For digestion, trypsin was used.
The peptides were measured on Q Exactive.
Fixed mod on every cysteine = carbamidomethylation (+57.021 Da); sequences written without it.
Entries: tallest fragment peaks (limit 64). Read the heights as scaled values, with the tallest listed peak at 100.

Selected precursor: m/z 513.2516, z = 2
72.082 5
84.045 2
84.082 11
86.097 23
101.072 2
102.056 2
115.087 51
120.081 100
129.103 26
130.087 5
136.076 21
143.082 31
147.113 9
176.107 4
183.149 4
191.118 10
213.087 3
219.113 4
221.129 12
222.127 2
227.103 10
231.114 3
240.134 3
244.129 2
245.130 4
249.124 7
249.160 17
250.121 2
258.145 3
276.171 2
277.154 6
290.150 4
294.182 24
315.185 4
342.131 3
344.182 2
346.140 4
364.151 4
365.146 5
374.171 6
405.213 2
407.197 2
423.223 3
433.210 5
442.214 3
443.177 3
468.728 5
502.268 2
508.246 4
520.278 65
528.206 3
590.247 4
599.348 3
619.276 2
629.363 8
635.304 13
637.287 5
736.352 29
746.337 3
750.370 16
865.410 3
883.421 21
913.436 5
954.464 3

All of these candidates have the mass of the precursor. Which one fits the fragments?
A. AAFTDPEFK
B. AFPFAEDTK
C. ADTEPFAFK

A, that is, AAFTDPEFK. b and y ions with a match: 11 for A, 3 for B and 3 for C.

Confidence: very high, 99%
Peak assignments:
- 84.045: immonium E-H2O
- 84.082: immonium K-NH3
- 102.056: immonium E
- 115.087: a2
- 120.081: immonium F
- 129.103: y1-H2O
- 130.087: y1-NH3
- 143.082: b2
- 147.113: y1
- 191.118: int(AF-CO)
- 213.087: int(DP)
- 219.113: int(AF)
- 221.129: int(FT-CO)
- 227.103: int(PE)
- 231.114: int(FT-H2O)
- 249.124: int(FT)
- 276.171: y2-H2O
- 277.154: y2-NH3
- 290.150: b3
- 294.182: y2
- 342.131: int(DPE)
- 346.140: int(FTD-H2O)
- 364.151: int(FTD)
- 374.171: int(PEF)
- 405.213: y3-H2O
- 423.223: y3
- 433.210: y7-H2O++
- 442.214: y7++
- 443.177: int(TDPE)
- 468.728: y8-H2O++
- 502.268: y4-H2O
- 520.278: y4
- 635.304: y5
- 736.352: y6
- 865.410: y7-H2O
- 883.421: y7
- 954.464: y8